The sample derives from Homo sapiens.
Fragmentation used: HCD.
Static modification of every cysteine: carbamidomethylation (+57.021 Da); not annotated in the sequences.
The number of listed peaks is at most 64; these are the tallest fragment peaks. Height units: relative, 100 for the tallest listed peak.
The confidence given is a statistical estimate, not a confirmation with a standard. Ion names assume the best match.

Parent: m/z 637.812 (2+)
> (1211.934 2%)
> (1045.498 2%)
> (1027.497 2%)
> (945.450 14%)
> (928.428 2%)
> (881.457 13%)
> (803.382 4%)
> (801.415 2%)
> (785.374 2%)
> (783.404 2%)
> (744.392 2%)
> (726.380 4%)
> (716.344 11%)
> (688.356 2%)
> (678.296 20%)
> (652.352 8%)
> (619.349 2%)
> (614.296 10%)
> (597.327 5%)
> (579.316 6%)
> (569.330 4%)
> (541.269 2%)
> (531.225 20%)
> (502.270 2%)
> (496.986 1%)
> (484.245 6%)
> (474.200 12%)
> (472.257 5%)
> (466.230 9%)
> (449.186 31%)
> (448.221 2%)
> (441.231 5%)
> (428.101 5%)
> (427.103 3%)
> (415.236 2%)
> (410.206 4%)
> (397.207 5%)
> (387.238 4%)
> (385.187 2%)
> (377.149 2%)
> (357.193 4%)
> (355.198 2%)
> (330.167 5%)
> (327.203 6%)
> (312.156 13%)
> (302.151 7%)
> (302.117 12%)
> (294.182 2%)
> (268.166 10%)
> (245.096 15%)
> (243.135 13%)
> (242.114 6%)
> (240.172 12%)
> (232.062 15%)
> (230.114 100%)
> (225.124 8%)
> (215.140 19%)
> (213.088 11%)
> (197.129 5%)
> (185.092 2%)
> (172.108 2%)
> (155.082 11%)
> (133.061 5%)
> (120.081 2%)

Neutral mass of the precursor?
1273.609 Da, obtained as 2 × (m/z − 1.00728).

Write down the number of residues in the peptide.
Peptide length = 12 residues.

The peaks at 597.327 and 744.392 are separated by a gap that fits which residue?
A gap of 147.065 fits phenylalanine (F), residue mass 147.068.

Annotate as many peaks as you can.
{"y1 +N": 133.061, "y2 +P": 230.114, "y3 +M[Oxidation]": 377.149, "y4 +P": 474.200, "y5 +G": 531.225, "y6 +F": 678.296, "y9 +PGI": 945.450, "b2 +EL": 243.135, "b3 +S": 330.167, "b5 +PG": 484.245, "b6 +I": 597.327, "b7 +F": 744.392, "b8 +G": 801.415, "b10 +PM[Oxidation]": 1045.498, "y2-NH3": 213.088, "y4-CH4SO": 410.206, "y6-CH4SO": 614.296, "y9-CH4SO": 881.457, "y9-NH3": 928.428, "b2-H2O": 225.124, "b3-H2O": 312.156, "b5-H2O": 466.230, "b6-H2O": 579.316, "b7-H2O": 726.380, "b8-H2O": 783.404, "b10-H2O": 1027.497, "a2": 215.140, "a6": 569.330, "int. PG": 155.082, "int. SP": 185.092, "int. SPG": 242.114, "int. PM[Oxidation]": 245.096, "int. PGI": 268.166, "int. GPM[Oxidation]": 302.117, "int. FGP": 302.151, "int. LSPG": 355.198, "int. PGIF": 415.236, "int. FGPM[Oxidation]": 449.186, "int. PGIFG": 472.257, "imm. F": 120.081}

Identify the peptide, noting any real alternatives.
ELSPGIFGPM[Oxidation]PN
Assignment confidence: 0.99

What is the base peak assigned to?
m/z 230.114: y2, the last 2 residues (PN), charge 1+.

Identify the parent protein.
Leucine-rich repeat-containing protein 15 (LRRC15, Q8TF66), residues 283 to 294.